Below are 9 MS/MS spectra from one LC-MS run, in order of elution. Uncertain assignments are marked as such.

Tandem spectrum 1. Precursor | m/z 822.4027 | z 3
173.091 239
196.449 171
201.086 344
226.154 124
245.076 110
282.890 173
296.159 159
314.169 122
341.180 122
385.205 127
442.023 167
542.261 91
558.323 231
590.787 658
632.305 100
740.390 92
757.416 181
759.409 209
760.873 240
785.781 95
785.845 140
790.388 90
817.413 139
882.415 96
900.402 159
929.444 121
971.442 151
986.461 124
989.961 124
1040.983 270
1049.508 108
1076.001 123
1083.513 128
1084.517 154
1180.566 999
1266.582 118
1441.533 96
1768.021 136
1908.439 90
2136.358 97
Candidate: EALATSQENPKDPPGPAEQSQGGR as its M+1 isotope
Certainty: very likely
Runners-up: none in contention
Calculated monoisotopic mass: 2463.1626 Da
Explained intensity: 60%
Species: Sparus aurata
Marked peaks: 173.09 -> a2; 201.09 -> b2; 226.15 -> int. PK; 296.16 -> b3-H2O; 314.17 -> b3; 341.18 -> int. PKD; 385.21 -> b4; 542.26 -> y11++; 590.79 -> y12++; 632.31 -> y6; 760.87 -> y15++; 882.42 -> y17++; 929.44 -> y9; 986.46 -> y10; 989.96 -> y19++; 1076.00 -> y21++; 1083.51 -> y11; 1084.52 -> y11 isotope; 1180.57 -> y12; 1266.58 -> b12-H2O

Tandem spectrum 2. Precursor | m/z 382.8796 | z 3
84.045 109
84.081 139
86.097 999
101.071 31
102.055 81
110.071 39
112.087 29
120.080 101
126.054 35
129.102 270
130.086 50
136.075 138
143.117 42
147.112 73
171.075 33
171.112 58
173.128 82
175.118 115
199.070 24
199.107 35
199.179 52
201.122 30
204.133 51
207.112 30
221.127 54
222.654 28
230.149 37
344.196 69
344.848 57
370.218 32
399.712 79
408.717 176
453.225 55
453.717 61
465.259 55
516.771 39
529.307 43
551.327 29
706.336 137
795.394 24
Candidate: IPTKPFEEGK as its M+1 isotope
Certainty: likely
Runners-up: none in contention
Marked peaks: 84.05 -> E-H2O immonium; 84.08 -> K-NH3 immonium; 86.10 -> L/I immonium; 102.06 -> E immonium; 120.08 -> F immonium; 129.10 -> y1-H2O; 130.09 -> y1-NH3; 147.11 -> y1; 171.11 -> int. PT-CO; 199.11 -> int. PT; 204.13 -> y2; 230.15 -> int. TK; 344.85 -> y9+++; 408.72 -> y7-H2O++; 516.77 -> y9++; 706.34 -> y6

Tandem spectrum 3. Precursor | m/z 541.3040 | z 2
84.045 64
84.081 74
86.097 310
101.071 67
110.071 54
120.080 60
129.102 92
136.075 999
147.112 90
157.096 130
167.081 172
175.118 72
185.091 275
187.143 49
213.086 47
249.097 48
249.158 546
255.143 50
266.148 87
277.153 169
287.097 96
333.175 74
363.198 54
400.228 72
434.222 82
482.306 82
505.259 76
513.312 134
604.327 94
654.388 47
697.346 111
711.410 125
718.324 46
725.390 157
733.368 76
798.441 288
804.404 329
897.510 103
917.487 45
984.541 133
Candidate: PSVSGTAPLPR
Certainty: near certain
Runners-up: none in contention
Calculated monoisotopic mass: 1080.5928 Da
Mass error: +0.6 ppm
Explained intensity: 35%
Species: Sparus aurata
Marked peaks: 86.10 -> L/I immonium; 157.10 -> a2; 167.08 -> b2-H2O; 175.12 -> y1; 185.09 -> b2; 255.14 -> y2-NH3; 266.15 -> b3-H2O; 482.31 -> y4; 654.39 -> y6; 697.35 -> b8; 711.41 -> y7; 798.44 -> y8; 897.51 -> y9; 984.54 -> y10

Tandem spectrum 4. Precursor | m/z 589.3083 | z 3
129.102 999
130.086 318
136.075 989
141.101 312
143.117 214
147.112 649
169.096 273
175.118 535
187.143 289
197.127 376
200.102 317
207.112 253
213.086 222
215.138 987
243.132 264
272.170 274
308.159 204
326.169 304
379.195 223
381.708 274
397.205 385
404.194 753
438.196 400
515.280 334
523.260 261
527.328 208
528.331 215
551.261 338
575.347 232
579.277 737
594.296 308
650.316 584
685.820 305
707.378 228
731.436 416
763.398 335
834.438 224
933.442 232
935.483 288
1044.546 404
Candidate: APVKPPQDPDAVFPC[Carbamidomethyl]K
Certainty: very likely
Runners-up: none in contention
Calculated monoisotopic mass: 1764.8869 Da
Mass error: +9.2 ppm
Explained intensity: 31%
Species: Sparus aurata
Marked peaks: 129.10 -> y1-H2O; 130.09 -> y1-NH3; 141.10 -> a2; 147.11 -> y1; 169.10 -> b2; 404.19 -> y3; 438.20 -> int. PPQD; 523.26 -> b10++; 551.26 -> y4; 685.82 -> y12++; 933.44 -> y8

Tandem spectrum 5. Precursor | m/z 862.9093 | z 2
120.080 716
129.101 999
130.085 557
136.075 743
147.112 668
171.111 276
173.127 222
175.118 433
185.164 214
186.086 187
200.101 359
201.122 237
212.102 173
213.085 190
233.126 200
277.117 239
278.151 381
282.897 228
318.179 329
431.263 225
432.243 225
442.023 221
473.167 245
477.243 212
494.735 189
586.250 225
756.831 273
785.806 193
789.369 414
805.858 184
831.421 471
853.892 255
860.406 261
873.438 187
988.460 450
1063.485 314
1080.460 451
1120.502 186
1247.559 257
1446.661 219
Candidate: RMQEMIAQMQAQMK as its M+1 isotope
Certainty: very likely
Runners-up: none in contention
Calculated monoisotopic mass: 1722.8038 Da
Explained intensity: 37%
Species: Sparus aurata
Marked peaks: 129.10 -> y1-H2O; 130.09 -> y1-NH3; 147.11 -> y1; 278.15 -> y2; 477.24 -> y4; 494.74 -> b8++; 789.37 -> b6; 853.89 -> prec-NH3++; 860.41 -> b7; 988.46 -> b8; 1247.56 -> b10; 1446.66 -> b12

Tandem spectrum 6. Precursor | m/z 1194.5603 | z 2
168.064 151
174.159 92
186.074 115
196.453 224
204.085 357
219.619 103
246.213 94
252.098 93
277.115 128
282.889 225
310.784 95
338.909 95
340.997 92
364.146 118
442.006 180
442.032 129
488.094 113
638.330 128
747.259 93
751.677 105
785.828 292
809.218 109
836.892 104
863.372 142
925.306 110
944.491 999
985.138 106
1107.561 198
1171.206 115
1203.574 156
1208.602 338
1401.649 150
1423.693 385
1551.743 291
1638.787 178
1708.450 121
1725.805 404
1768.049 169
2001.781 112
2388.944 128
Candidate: AEFESVSSGASQTYPIQC[Carbamidomethyl]SALR
Certainty: very likely
Runners-up: none in contention
Calculated monoisotopic mass: 2387.1063 Da
Mass error: -0.1 ppm
Explained intensity: 40%
Species: Sparus aurata
Peptide ends: one end was not made by the enzyme
Marked peaks: 364.15 -> int. FES; 944.49 -> y8; 1107.56 -> y9; 1208.60 -> y10; 1423.69 -> y12; 1551.74 -> y14; 1638.79 -> y15; 1725.81 -> y16

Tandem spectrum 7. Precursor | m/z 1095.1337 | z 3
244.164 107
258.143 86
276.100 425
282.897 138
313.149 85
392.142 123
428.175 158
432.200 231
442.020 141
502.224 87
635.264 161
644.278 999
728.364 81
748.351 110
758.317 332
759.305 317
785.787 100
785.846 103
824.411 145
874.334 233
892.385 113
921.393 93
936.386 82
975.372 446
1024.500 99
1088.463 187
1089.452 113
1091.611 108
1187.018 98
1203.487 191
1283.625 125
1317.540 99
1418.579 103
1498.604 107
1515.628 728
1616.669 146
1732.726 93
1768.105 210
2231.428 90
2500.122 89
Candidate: GSFEDVLSSAAN[Deamidated]ASSQDTPTNDLTDDPDRPC[Carbamidomethyl]
Certainty: toss-up
Runners-up: GSFEDVLSSAANASSQDTPTNDLTDDPDRPC[Carbamidomethyl] as its M+1 isotope [long shot]; GSFEDVLSSAANASSQ[Deamidated]DTPTNDLTDDPDRPC[Carbamidomethyl] [long shot]
The extra dalton could be deamidation or an isotope peak.
Species: Sparus aurata
Marked peaks (first sequence): 276.10 -> y2; 313.15 -> int. PTN; 392.14 -> int. FED; 428.18 -> int. PTND; 432.20 -> y3; 635.26 -> b6; 644.28 -> y5; 748.35 -> b7; 758.32 -> y13++; 759.31 -> y6; 874.33 -> y7; 975.37 -> y8; 1088.46 -> y9; 1089.45 -> prec-NH3+++; 1203.49 -> y10; 1317.54 -> y11; 1418.58 -> y12; 1498.60 -> y13-NH3; 1515.63 -> y13; 1616.67 -> y14

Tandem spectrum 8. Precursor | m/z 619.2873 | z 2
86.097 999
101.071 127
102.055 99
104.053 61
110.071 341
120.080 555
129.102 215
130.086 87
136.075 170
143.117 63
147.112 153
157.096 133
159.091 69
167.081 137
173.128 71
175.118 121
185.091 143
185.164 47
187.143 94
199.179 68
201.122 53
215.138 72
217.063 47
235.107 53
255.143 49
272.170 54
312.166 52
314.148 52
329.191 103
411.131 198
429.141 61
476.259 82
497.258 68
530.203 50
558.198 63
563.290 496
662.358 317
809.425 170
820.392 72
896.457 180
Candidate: C[Pyro-carbamidomethyl]TPSFVSFGPR
Certainty: likely
Runners-up: none in contention
Marked peaks: 120.08 -> F immonium; 157.10 -> int. PS-CO; 167.08 -> int. PS-H2O; 175.12 -> y1; 185.09 -> int. PS; 217.06 -> a2; 235.11 -> int. SF; 255.14 -> y2-NH3; 272.17 -> y2; 312.17 -> y3-NH3; 329.19 -> y3; 411.13 -> b4-H2O; 429.14 -> b4; 476.26 -> y4; 497.26 -> y9++; 558.20 -> b5-H2O; 563.29 -> y5; 662.36 -> y6; 809.43 -> y7; 896.46 -> y8

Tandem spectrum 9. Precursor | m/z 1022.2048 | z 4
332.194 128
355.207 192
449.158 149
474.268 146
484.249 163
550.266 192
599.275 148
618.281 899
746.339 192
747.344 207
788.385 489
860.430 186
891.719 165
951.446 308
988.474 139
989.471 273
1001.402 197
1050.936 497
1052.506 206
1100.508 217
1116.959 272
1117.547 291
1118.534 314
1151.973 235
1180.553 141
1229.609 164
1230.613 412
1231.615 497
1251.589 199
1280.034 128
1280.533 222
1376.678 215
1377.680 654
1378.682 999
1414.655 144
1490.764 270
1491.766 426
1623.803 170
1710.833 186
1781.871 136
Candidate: C[Pyro-carbamidomethyl]PHALDFSTSNELHMDYVMAAANLYAQTYGLPGSSDR
Certainty: long shot
Runners-up: none in contention
Marked peaks: 449.16 -> b4; 618.28 -> y6; 788.39 -> y8; 951.45 -> y9; 1001.40 -> b17++; 1050.94 -> b18++; 1151.97 -> b20++; 1180.55 -> y11; 1251.59 -> y12; 1280.03 -> b23++; 1280.53 -> b23++ isotope; 1414.66 -> y13

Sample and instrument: Taxonomy: Sparus aurata. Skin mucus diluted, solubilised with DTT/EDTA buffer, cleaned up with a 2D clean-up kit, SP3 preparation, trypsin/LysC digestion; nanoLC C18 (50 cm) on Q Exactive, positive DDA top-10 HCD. Conditions of this sample: material: skin mucus; treatment: hypoxia. Proteolytic enzyme: trypsin. The mass spectrometer used for acquisition was Q Exactive.